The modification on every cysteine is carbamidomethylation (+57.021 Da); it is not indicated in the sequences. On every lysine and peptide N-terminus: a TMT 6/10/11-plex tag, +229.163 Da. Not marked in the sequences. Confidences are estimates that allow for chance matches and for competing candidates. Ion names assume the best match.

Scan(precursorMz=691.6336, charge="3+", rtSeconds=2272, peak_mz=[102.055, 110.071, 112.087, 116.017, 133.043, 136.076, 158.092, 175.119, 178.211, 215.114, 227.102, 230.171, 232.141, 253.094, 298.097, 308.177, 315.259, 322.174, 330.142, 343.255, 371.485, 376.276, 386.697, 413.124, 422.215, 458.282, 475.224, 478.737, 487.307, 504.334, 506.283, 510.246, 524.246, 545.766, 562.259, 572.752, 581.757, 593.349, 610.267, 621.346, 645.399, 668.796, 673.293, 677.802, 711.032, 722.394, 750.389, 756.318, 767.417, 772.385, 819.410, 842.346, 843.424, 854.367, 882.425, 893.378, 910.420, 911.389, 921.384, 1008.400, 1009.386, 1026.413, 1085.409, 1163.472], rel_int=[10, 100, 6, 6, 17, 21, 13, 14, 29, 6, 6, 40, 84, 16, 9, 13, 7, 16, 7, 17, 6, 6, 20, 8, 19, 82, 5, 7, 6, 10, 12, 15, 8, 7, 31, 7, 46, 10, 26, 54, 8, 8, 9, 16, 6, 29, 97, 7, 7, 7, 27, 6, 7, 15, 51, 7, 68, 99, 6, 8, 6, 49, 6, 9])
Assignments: 175.119 y1 +R, 232.141 y2 +G, 475.224 y4 +QD, 562.259 y5 +S, 854.367 y7 +YE, 911.389 y8 +G, 1026.413 y9 +D, 1163.472 y10 +H, 343.255 b1 +L, 458.282 b2 +D, 621.346 b3 +Y, 750.389 b4 +E, 910.420 b5 +C, 524.246 b6++ +H, 581.757 b7++ +D, 610.267 b8++ +G, 756.318 b10++ +YE, 921.384 b13++ +SQD, 158.092 y1-NH3, 215.114 y2-NH3, 330.142 y3-NH3, 673.293 y6-H2O, 893.378 y8-H2O, 1008.400 y9-H2O, 1009.386 y9-NH3, 572.752 b7-H2O++, 315.259 a1, 593.349 a3, 722.394 a4, 882.425 a5, 253.094 HD internal, 298.097 CH internal, 413.124 CHD internal, 102.055 imm. E, 110.071 imm. H, 112.087 imm. R-NH3, 133.043 imm. C(cam), 136.076 imm. Y, 230.171 whole tag
Possible peptides:
1) LDYECHDGYESQDGR - 99%
Mods: only the fixed ones
Formula: C83[13C]4H126N23[15N]O33S
Calculated mass: 2071.8744 Da
Precursor error: +2.2 ppm
Matched intensity: 80%
Bond coverage: 12 of 14
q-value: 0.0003
Protein's organism: Felis catus
Observed mass: 2071.879 Da
Order not shown by the fragments: Y9-E10, Q12-D13

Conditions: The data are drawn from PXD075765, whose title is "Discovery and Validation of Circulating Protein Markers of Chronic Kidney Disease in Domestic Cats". The sample under study is from Felis catus. The study sought serum protein biomarkers for early detection of chronic kidney disease in domestic cats. Serum from cats with chronic kidney disease and healthy control cats was profiled by shotgun proteomics in two independent cohorts. Digested with trypsin. Spectra from Orbitrap Fusion Lumos.